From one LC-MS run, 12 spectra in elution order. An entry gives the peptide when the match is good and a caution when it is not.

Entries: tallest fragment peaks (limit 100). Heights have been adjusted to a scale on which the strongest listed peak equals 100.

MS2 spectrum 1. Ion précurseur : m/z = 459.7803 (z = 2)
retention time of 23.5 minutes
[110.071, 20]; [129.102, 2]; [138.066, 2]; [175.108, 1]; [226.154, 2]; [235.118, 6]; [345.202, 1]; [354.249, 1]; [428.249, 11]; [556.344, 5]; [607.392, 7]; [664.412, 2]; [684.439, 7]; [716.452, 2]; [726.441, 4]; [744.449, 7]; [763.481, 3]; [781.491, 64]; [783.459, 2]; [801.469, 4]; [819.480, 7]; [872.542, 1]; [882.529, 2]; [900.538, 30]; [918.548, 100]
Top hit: none found

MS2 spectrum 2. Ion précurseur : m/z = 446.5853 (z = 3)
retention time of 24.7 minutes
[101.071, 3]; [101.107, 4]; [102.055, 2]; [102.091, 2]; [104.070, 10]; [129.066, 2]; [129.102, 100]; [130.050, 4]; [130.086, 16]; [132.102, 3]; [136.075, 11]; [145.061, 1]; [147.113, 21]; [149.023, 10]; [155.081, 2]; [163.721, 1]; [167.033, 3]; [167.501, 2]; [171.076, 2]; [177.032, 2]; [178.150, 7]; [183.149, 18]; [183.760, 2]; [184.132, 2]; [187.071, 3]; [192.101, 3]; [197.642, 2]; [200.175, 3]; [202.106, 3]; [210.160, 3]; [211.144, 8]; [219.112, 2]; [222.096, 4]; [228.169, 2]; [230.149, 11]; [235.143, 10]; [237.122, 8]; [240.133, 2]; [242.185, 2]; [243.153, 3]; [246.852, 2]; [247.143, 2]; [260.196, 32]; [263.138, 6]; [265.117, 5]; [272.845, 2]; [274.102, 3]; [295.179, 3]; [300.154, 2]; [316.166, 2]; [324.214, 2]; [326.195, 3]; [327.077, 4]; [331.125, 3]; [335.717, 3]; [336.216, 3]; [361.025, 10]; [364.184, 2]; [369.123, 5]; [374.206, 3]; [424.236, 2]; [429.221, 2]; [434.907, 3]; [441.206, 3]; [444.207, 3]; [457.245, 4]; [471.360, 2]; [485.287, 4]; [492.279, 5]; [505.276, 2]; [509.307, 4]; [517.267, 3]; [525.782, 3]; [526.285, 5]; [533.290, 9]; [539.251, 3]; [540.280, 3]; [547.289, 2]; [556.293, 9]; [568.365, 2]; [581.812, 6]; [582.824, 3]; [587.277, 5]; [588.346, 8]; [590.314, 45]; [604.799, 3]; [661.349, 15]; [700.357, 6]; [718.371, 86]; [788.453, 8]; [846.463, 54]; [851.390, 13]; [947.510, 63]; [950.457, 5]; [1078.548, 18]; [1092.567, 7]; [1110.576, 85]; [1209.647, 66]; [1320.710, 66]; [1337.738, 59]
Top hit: KVYTKGAGSGELK
Conf.: 0.90
Close rivals: none
Peak assignments: int(GA-28) (101.071) | a_1 (101.107) | immonium E (102.055) | int(GA) (129.066) | y_1-18 (129.102) | y_1-17 (130.086) | immonium Y (136.075) | int(GS) (145.061) | y_1 (147.113) | int(GE) (187.071) | a_2 (200.175) | b_2-18 (210.160) | b_2-17 (211.144) | b_2 (228.169) | int(TK) (230.149) | int(VY-28) (235.143) | int(YT-28) (237.122) | y_2-18 (242.185) | y_2 (260.196) | int(VY) (263.138) | int(YT) (265.117) | int(SGE) (274.102) | int(GEL) (300.154) | int(GSGE) (331.125) | int(VYT) (364.184) | b_3-17 (374.206) | b_4 (492.279) | y_5 (533.290) | y_6 (590.314) | y_7 (661.349) | y_8-18 (700.357) | y_8 (718.371) | y_9 (846.463) | y_10 (947.510) | b_11 (1078.548) | y_11-18 (1092.567) | y_11 (1110.576) | y_12 (1209.647) | prec (1337.738)

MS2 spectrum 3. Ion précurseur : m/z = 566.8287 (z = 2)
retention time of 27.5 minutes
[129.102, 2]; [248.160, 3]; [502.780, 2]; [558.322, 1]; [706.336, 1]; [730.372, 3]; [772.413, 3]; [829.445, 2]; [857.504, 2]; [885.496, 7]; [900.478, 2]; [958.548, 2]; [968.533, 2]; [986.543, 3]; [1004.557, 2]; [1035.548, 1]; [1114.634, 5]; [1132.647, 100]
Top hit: RLNEKMITK
Conf.: 0.90
Close rivals: none
Peak assignments: y_1-18 (129.102) | y_2 (248.160) | prec-17(2+) (558.322) | b_6 (772.413) | a_7 (857.504) | b_7 (885.496) | y_8-18 (958.548) | b_8-18 (968.533) | b_8 (986.543) | prec (1132.647)

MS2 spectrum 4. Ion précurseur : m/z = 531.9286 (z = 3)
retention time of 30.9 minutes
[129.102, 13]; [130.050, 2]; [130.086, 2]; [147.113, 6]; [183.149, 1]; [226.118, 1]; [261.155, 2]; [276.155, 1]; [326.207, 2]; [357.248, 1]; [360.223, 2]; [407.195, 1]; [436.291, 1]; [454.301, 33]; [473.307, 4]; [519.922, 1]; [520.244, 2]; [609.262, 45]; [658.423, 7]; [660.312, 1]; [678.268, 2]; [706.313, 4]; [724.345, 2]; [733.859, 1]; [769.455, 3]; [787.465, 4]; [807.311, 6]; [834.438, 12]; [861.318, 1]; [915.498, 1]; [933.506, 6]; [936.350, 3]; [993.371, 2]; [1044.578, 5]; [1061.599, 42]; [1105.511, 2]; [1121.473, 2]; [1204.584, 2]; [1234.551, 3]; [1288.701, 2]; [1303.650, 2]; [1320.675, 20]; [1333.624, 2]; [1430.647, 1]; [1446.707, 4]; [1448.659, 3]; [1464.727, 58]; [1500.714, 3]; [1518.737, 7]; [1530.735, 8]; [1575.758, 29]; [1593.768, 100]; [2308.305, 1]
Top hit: no peptide assigned

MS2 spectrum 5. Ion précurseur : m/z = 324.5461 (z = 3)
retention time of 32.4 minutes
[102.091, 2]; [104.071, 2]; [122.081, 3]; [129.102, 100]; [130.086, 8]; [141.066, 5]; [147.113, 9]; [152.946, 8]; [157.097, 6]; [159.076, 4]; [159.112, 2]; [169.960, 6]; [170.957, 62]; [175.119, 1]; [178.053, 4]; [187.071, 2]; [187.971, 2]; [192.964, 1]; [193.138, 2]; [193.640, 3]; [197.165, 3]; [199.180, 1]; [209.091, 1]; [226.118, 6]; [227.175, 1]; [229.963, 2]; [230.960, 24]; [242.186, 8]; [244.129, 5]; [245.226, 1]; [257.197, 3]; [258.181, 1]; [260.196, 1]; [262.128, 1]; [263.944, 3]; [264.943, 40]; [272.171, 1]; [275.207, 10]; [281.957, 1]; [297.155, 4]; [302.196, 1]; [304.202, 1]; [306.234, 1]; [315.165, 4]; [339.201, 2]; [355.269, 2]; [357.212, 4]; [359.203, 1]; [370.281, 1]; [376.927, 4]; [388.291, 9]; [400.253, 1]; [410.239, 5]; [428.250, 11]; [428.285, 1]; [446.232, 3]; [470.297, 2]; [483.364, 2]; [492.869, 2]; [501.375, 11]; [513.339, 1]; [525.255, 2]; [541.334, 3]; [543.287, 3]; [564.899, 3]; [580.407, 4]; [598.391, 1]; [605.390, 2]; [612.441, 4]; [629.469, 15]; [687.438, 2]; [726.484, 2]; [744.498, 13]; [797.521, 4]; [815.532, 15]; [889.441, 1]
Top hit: not identified

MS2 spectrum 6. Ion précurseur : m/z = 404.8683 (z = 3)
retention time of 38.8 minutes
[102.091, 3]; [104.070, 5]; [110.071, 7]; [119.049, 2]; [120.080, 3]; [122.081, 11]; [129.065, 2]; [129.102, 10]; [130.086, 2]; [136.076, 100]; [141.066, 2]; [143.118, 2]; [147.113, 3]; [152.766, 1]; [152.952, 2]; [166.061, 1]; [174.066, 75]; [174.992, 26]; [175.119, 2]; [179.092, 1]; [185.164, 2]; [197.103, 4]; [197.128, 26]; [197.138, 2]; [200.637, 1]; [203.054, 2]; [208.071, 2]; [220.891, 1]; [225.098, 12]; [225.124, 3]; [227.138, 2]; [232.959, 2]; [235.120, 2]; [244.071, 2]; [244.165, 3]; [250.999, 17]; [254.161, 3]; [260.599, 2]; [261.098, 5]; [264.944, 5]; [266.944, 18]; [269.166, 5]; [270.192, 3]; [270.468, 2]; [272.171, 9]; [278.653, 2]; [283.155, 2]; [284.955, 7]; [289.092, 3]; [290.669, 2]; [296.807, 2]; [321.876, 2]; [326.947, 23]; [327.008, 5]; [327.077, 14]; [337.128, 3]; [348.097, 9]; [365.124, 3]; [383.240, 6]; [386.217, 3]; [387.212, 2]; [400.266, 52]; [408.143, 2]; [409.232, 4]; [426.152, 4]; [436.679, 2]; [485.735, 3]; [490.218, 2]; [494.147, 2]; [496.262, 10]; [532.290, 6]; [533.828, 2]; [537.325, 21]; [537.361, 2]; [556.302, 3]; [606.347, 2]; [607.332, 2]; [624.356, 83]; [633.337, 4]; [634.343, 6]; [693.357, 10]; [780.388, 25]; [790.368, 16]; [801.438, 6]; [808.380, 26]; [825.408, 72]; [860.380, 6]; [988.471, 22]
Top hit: unidentified

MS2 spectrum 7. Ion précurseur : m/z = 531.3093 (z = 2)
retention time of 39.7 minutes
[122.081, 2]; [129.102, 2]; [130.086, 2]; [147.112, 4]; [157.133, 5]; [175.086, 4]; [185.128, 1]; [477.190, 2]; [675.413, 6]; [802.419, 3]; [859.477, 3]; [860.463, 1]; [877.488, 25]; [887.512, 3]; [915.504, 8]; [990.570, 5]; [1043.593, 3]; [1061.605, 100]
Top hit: ALETIHHLK
Conf.: 0.95
Close rivals: none
Peak assignments: y_1-18 (129.102) | y_1-17 (130.086) | y_1 (147.112) | a_2 (157.133) | b_2 (185.128) | b_7 (802.419) | y_7-18 (859.477) | y_7-17 (860.463) | y_7 (877.488) | a_8 (887.512) | b_8 (915.504) | y_8 (990.570) | prec (1061.605)

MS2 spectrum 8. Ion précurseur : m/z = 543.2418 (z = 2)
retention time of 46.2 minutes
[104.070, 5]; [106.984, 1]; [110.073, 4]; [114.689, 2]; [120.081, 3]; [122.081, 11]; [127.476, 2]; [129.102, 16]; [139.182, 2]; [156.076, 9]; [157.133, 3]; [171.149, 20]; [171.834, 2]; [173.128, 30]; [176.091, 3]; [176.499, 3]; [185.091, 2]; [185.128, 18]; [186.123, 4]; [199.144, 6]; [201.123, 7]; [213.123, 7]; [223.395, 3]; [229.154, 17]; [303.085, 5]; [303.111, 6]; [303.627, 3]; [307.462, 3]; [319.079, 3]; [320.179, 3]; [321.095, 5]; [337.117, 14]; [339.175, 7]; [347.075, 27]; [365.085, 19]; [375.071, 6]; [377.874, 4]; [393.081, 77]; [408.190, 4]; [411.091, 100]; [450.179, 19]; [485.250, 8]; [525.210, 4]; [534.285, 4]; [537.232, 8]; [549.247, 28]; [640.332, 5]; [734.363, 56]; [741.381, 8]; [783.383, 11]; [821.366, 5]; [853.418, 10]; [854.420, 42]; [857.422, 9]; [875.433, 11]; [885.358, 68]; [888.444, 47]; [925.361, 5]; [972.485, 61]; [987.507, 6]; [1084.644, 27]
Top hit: no peptide assigned

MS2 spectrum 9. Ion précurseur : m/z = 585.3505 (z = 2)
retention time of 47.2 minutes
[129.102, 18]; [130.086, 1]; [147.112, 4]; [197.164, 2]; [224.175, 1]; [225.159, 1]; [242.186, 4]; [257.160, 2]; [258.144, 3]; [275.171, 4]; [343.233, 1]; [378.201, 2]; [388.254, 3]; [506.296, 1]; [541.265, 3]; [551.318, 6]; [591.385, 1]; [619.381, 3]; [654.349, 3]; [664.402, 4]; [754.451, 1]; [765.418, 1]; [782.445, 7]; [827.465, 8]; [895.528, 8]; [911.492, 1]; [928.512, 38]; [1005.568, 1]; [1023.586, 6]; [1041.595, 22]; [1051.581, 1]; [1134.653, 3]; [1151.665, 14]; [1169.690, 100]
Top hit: no reliable match

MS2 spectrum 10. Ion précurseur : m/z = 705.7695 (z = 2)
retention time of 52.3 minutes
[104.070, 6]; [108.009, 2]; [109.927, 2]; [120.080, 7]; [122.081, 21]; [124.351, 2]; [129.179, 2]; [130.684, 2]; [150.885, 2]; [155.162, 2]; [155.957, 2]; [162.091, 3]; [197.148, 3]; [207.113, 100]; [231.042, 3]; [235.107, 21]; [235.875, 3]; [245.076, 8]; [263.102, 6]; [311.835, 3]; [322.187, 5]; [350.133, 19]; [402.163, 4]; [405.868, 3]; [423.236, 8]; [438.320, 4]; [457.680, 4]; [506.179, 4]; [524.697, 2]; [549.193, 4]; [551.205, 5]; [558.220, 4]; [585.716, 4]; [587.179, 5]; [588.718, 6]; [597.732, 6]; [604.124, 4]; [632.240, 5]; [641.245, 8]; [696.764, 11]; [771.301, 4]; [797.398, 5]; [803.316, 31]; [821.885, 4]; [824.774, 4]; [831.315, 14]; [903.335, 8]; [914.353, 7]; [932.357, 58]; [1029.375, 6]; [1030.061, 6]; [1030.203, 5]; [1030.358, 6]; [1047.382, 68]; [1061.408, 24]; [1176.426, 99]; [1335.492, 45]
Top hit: none found

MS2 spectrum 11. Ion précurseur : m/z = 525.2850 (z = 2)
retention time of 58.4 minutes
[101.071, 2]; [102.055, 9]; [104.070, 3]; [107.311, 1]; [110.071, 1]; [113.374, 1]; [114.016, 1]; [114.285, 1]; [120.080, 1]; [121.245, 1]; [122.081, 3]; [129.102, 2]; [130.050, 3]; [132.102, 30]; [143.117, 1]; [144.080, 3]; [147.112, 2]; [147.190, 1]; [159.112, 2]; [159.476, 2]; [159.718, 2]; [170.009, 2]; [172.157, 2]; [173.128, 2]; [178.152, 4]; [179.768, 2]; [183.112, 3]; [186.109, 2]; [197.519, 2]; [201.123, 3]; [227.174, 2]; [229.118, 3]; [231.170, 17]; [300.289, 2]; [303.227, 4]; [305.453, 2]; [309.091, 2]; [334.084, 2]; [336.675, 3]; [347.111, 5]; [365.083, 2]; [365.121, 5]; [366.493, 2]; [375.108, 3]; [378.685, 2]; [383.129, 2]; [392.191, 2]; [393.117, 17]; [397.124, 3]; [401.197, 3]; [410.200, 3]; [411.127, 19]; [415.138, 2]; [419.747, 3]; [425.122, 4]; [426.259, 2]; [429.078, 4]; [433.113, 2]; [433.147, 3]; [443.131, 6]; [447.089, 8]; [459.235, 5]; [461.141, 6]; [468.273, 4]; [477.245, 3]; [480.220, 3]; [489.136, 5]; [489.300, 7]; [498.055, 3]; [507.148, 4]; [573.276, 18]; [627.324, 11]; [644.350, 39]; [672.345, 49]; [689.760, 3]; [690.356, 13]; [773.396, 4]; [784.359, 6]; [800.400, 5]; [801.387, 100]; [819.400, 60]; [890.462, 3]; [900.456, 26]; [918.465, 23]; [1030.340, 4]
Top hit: no reliable match

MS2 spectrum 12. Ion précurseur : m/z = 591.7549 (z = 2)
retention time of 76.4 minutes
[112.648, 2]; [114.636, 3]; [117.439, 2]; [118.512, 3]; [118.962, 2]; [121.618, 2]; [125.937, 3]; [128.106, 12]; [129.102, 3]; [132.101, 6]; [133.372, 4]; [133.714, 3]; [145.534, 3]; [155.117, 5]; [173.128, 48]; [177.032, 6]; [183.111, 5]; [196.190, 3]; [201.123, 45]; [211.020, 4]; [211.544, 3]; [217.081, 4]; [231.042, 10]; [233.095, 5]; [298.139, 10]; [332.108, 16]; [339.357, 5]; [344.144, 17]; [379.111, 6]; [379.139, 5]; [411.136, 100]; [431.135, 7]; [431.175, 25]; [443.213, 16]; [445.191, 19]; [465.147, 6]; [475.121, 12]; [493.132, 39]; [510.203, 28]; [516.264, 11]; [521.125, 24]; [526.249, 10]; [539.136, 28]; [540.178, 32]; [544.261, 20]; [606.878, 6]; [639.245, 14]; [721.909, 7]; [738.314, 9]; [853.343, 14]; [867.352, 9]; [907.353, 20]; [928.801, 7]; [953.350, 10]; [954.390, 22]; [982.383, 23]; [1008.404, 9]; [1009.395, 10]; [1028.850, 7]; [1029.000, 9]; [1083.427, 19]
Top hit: no confident match

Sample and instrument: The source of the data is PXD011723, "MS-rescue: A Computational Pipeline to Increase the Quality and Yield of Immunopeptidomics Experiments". Sample source (organism): Homo sapiens. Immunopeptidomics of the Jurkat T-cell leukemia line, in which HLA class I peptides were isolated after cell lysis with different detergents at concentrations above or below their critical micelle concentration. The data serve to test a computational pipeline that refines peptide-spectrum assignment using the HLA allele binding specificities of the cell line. Conditions of this sample: strain: Jurkat; material: cells; health: T-cell acute lymphoblastic leukemia; treatment: lysis with sodium deoxycholate; dose: 0.25% (w/v); extract: HLA class I immunoprecipitation (W6/32); fraction: pooled odd fractions. Take into account that no protease digestion was applied to these peptides. Analysis was carried out on Orbitrap Fusion Lumos.